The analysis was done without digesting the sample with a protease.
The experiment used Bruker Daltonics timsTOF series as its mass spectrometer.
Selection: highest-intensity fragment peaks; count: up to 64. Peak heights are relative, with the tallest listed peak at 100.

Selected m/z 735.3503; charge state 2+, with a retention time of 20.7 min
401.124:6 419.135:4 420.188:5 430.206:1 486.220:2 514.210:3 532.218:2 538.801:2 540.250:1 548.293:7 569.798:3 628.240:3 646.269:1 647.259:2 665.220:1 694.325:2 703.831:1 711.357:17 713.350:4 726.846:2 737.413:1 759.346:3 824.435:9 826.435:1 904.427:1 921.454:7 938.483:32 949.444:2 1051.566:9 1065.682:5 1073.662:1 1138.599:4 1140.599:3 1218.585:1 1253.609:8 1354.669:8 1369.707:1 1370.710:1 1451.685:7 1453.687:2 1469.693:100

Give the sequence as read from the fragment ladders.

The precursor ion at m/z 735.3503 carries charge 2+, so its neutral mass is 1468.686 Da.

y ladder from the C-terminus, baseline water + proton = 19.018:
y? 420.188: +401.170 = a gap that this step does not resolve
y? 548.293: +128.105 = K
y? 711.357: +163.064 = Y
y? 824.435: +113.078 = L/I
y? 938.483: +114.048 = N
y? 1051.566: +113.083 = L/I
y? 1138.599: +87.033 = S
y? 1253.609: +115.010 = D
y? 1354.669: +101.060 = T
From: last y ion; to: whole peptide (MH+); difference: 115.02 = D

b series read N-terminus first; origin at a proton (1.007):
b? 419.135: +418.128 = a gap that this step does not resolve
b? 532.218: +113.083 = L/I
b? 646.269: +114.051 = N
b? 759.346: +113.077 = L/I

These steps get as far as DTDSLNLYK[gap 401.170], leaving the gaps open. Mass does not tell L from I, so L stands for either.

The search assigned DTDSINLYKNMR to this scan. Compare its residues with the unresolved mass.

- NMR: calculated 401.185, observed 401.170
Its calculated mass is 1468.698 Da, and the precursor gives 1468.686.

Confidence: very strong, 99%
Matched peaks:
420.188: y3
548.293: y4
711.357: y5
824.435: y6
938.483: y7
1051.566: y8
1138.599: y9
569.798: y9++
1253.609: y10
1354.669: y11
419.135: b4
532.218: b5
646.269: b6
759.346: b7
694.325: y5-NH3
921.454: y7-NH3
401.124: b4-H2O
514.210: b5-H2O
628.240: b6-H2O
726.846: precursor-NH3++
1469.693: precursor